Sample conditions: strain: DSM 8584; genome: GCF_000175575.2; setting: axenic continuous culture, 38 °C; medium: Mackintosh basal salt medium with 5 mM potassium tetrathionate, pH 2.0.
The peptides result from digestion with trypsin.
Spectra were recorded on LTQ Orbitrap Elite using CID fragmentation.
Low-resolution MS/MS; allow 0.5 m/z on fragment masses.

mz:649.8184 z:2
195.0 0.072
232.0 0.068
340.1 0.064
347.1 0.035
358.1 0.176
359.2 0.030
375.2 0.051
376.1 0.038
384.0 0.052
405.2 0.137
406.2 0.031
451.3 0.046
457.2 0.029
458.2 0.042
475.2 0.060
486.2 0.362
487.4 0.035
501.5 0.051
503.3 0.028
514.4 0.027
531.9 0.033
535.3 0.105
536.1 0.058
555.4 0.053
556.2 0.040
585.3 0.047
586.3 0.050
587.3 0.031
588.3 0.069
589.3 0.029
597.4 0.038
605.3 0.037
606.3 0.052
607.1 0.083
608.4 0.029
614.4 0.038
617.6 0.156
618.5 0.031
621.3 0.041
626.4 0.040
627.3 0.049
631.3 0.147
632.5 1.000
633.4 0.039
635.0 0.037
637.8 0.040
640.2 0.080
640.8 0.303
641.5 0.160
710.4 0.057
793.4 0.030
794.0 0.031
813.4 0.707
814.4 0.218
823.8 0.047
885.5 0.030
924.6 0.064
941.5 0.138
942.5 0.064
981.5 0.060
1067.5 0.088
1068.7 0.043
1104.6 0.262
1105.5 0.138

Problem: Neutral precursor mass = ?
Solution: A neutral mass of 1297.622 Da follows from (m/z − 1.00728) × 2.

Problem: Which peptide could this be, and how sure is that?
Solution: GHYQPQLQDGR (prob. 0.99)

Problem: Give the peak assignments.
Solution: b2+ (195.0), y2+ (232.0), b3-H2O+ (340.1), y3+ (347.1), b3+ (358.1), b3+ M+1 (359.2), y4-H2O+ (457.2), y4+ (475.2), b4+ (486.2), y5+ (588.3), y5+ M+1 (589.3), y10++ (621.3), precursor-H2O++ (640.8), y7+ (813.4), y7+ M+1 (814.4), y8+ (941.5), y8+ M+1 (942.5), b9+ (1067.5), b9+ M+1 (1068.7), y9+ (1104.6), y9+ M+1 (1105.5)

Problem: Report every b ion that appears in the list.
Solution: b2, b3, b4 and b9.

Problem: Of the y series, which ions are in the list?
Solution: y2, y3, y4, y5, y7, y8, y9 and y10.